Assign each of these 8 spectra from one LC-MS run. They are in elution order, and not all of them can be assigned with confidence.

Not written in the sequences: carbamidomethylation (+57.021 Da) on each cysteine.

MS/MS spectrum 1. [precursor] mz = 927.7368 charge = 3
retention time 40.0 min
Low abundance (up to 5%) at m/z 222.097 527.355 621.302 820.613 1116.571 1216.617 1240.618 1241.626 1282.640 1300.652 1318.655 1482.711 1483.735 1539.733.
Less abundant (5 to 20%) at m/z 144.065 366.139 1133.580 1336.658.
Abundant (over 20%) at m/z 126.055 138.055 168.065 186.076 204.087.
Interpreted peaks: no ion series assigned
Best hit: no reliable match
Measured neutral mass: 2780.189 Da

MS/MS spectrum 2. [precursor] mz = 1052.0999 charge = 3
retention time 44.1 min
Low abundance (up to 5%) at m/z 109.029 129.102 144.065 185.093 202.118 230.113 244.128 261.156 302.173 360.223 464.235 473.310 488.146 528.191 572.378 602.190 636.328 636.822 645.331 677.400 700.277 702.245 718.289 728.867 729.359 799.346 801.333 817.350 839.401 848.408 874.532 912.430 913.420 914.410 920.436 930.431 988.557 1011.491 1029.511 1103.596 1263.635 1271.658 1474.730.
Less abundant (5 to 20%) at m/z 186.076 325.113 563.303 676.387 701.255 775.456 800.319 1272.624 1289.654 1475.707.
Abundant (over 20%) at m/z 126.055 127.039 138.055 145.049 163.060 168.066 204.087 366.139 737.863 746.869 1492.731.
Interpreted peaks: 204.087 [HexNAc], 138.055 [HexNAc fragment], 1492.731 [Y1], 168.066 [HexNAc-2H2O], 746.869 [Y1++], 366.139 [HexHexNAc], 186.076 [HexNAc-H2O], 701.255 [b6-NH3], 1289.654 [Y0], 800.319 [b7-NH3], 528.191 [Hex2HexNAc], 913.420 [b8-NH3], 645.331 [Y0++], 848.408 [Y2++], 144.065 [HexNAc fragment], 930.431 [b8], 261.156 [y2], 230.113 [b2], 360.223 [y3], 718.289 [b6], 1029.511 [b9], 817.350 [b7], 473.310 [y4], 602.190 [b5-NH3], 1011.491 [b9-H2O], 129.102 [y1-H2O], 572.378 [y5], 799.346 [b7-H2O], 700.277 [b6-H2O], 244.128 [y2-NH3], 912.430 [b8-H2O], 488.146 [b4-NH3], 202.118 [a2]
Best hit: QTCDNVVIVN(HexNAc2Hex9)K
ID confidence: very likely, 90%
Other contenders: none close
Bonds covered: 5 of 10
Source protein: Cubilin (Cubn, Q9JLB4)
Protein's organism: Mus musculus
Measured neutral mass: 3153.278 Da
Residues the ladder does not order: Q1-T2, C3-V6, N10-K11

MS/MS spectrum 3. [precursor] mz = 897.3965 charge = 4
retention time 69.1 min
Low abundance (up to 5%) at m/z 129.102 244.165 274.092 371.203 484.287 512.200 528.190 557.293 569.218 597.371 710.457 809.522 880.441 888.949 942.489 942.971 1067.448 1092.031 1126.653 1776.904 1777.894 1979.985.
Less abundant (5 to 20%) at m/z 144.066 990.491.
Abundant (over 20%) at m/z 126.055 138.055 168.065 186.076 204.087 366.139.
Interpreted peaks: 204.087 [HexNAc], 138.055 [HexNAc fragment], 168.065 [HexNAc-2H2O], 186.076 [HexNAc-H2O], 366.139 [HexHexNAc], 144.066 [HexNAc fragment], 990.491 [Y1++], 888.949 [Y0++], 1979.985 [Y1], 371.203 [y3], 129.102 [y1-H2O], 484.287 [y4], 1092.031 [Y2++], 597.371 [y5], 1777.894 [Y0 M+1], 710.457 [y6], 1776.904 [Y0], 1067.448 [b9], 512.200 [HexHexNAcFuc], 528.190 [Hex2HexNAc], 809.522 [y7], 1126.653 [y10]
Best hit: FTCN(HexNAc5Hex4Fuc1)QTTDVIIIHSK
ID confidence: very likely, 90%
Other contenders: none close
Bonds covered: 6 of 14
Source protein: Aminopeptidase N (Anpep, P97449)
Protein's organism: Mus musculus
Measured neutral mass: 3585.557 Da
Residues the ladder does not order: F1-Q5, T6-D8, H13-K15

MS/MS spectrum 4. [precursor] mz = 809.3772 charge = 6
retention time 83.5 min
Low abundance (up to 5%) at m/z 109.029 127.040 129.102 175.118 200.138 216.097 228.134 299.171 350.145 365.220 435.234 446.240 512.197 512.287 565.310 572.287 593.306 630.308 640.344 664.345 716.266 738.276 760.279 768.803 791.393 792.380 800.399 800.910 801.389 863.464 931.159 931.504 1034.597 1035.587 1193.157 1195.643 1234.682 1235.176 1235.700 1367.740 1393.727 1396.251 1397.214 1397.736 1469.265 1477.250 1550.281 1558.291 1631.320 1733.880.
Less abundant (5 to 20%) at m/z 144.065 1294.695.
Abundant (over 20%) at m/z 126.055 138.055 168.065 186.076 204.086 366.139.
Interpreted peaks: 204.086 [HexNAc], 138.055 [HexNAc fragment], 168.065 [HexNAc-2H2O], 366.139 [HexHexNAc], 186.076 [HexNAc-H2O], 1294.695 [Y1++], 144.065 [HexNAc fragment], 1396.251 [Y2++], 512.197 [HexHexNAcFuc], 1367.740 [Y1+Fuc++], 1477.250 [Y3++], 863.464 [Y1+++], 1034.597 [y8], 1469.265 [Y2+Fuc++], 1193.157 [Y0++], 175.118 [y1], 931.159 [Y2+++], 1558.291 [Y4++], 435.234 [y3], 1393.727 [y11], 640.344 [y10-NH3++], 572.287 [y4], 216.097 [NT internal]
Best hit: VVLVNTTHKPFDIHVLHPYR plus an N-glycan near 2466 Da; its composition is open
ID confidence: very likely, 90%
Other contenders: none close
Measured neutral mass: 4850.220 Da

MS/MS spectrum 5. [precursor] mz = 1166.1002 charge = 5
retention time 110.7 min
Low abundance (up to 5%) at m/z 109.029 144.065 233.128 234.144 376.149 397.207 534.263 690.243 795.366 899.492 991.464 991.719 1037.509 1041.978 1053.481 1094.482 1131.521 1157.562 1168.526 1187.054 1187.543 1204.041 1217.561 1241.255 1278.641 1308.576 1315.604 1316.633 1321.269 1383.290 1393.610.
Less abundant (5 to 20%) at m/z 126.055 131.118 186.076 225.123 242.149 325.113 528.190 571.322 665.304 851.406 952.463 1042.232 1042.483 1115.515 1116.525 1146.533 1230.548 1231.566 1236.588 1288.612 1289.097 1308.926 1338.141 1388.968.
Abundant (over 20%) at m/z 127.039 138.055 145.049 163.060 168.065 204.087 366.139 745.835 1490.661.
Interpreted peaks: 204.087 [HexNAc], 138.055 [HexNAc fragment], 745.835 [y12++], 1490.661 [y12], 168.065 [HexNAc-2H2O], 366.139 [HexHexNAc], 242.149 [b2], 186.076 [HexNAc-H2O], 1388.968 [Y1+++], 1042.483 [Y1++++ M+2], 1116.525 [y9 M+1], 1042.232 [Y1++++ M+1], 528.190 [Hex2HexNAc], 665.304 [y5], 1115.515 [y9], 225.123 [b2-NH3], 851.406 [y7], 952.463 [y8], 1146.533 [y20++], 1230.548 [y10], 1236.588 [b22++], 534.263 [y4], 397.207 [y3], 144.065 [HexNAc fragment], 376.149 [PYD internal], 795.366 [y13++], 1204.041 [y21++], 1053.481 [y18++], 1041.978 [Y1++++], 1393.610 [y11], 1321.269 [Y0+++], 1278.641 [b11], 1094.482 [y19-NH3++], 1187.054 [b21++], 234.144 [y2]
Best hit: IQPGKEHNFNIYN(HexNAc2Hex9)DSVSDSLNVPYDYTSVMHYSK
ID confidence: very likely, 90%
Other contenders: none close
Bonds covered: 16 of 33
Source protein: Meprin A subunit beta (Mep1b, Q61847)
Protein's organism: Mus musculus
Measured neutral mass: 5825.465 Da
Residues the ladder does not order: I1-Q2, P3-I11, Y12-N13, S15-V16, S17-N21, S28-V29, S33-K34

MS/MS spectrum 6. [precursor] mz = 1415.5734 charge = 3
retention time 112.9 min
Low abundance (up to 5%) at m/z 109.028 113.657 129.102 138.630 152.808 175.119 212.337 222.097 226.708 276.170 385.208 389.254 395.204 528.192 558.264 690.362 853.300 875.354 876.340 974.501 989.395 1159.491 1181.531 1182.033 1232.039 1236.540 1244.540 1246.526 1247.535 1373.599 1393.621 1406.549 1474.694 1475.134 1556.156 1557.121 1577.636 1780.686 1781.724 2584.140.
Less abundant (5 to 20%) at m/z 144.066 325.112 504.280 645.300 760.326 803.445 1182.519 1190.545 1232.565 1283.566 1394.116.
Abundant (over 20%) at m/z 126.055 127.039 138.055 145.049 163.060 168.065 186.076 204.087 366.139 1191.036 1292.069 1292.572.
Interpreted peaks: 204.087 [HexNAc], 138.055 [HexNAc fragment], 1292.572 [Y1++ M+1], 168.065 [HexNAc-2H2O], 1191.036 [Y0++ M+1], 1292.069 [Y1++], 366.139 [HexHexNAc], 186.076 [HexNAc-H2O], 1190.545 [Y0++], 645.300 [y5], 760.326 [y6], 144.066 [HexNAc fragment], 504.280 [b4], 803.445 [b6], 395.204 [y3], 989.395 [y8], 528.192 [Hex2HexNAc], 1159.491 [y10], 175.119 [y1], 875.354 [y7], 1247.535 [y11 M+1], 1577.636 [y14], 1246.526 [y11], 690.362 [b5], 558.264 [y4], 276.170 [b2], 1406.549 [y12], 1393.621 [Y2++], 389.254 [b3], 974.501 [b8]
Best hit: FKLDWLGN(HexNAc2Hex9)CSGLNDDSYGYR
ID confidence: very likely, 90%
Other contenders: none close
Bonds covered: 15 of 19
Source protein: Sodium/potassium-transporting ATPase subunit beta-1 (Atp1b1, P14094)
Protein's organism: Mus musculus
Measured neutral mass: 4243.698 Da
Residues the ladder does not order: F1-K2, G7-N8, G11-L12, G18-Y19

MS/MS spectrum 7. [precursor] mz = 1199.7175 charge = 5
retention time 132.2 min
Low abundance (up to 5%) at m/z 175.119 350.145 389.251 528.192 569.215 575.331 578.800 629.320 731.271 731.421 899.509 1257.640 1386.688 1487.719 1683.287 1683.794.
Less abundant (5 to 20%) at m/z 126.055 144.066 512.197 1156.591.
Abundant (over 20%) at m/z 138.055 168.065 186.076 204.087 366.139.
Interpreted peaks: no ion series assigned
Best hit: no reliable match
Measured neutral mass: 5993.551 Da

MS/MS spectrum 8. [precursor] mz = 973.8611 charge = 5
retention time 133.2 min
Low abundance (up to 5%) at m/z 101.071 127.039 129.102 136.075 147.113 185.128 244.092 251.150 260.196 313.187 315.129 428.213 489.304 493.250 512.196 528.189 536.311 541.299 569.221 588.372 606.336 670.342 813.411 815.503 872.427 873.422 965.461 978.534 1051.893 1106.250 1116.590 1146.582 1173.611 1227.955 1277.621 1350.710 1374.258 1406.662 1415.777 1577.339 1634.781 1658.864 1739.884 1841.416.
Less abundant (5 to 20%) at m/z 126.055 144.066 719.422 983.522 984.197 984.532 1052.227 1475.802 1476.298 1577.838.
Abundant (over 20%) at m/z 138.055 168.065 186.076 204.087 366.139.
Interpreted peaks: 204.087 [HexNAc], 138.055 [HexNAc fragment], 168.065 [HexNAc-2H2O], 366.139 [HexHexNAc], 186.076 [HexNAc-H2O], 1476.298 [Y1++ M+1], 984.532 [Y1+++ M+1], 1475.802 [Y1++], 1052.227 [Y2+++ M+1], 144.066 [HexNAc fragment], 1577.838 [Y2++ M+1], 719.422 [b6], 984.197 [Y1+++], 251.150 [b2], 512.196 [HexHexNAcFuc], 1051.893 [Y2+++], 1577.339 [Y2++], 606.336 [b5], 489.304 [y5], 815.503 [y8], 1374.258 [Y0++], 147.113 [y1], 244.092 [DQ internal], 129.102 [y1-H2O], 101.071 [Imm-Q], 528.189 [Hex2HexNAc], 588.372 [y6], 260.196 [y2], 493.250 [b4], 1415.777 [y13]
Best hit: LHNQLLPNTTTVEKDIDQVVTAGLK with an N-glycan of about 2118 Da, composition not settled
ID confidence: very likely, 90%
Other contenders: none close
Measured neutral mass: 4864.269 Da

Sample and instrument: Organism: Mus musculus. Label-free quantitative proteomics of integral membrane fractions from brain and other organs of adult wild-type mice, used to compare the abundance of calcium transport systems (PMCA, NCX, SERCA) across tissues. There is one run per tissue. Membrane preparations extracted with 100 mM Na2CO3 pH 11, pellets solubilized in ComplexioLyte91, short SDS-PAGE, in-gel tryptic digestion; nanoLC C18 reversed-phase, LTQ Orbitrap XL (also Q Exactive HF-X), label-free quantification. Sample conditions: genotype: wild type; material: kidney; extract: integral membrane fraction (carbonate-extracted); time: adult. Proteins were cut into peptides with trypsin.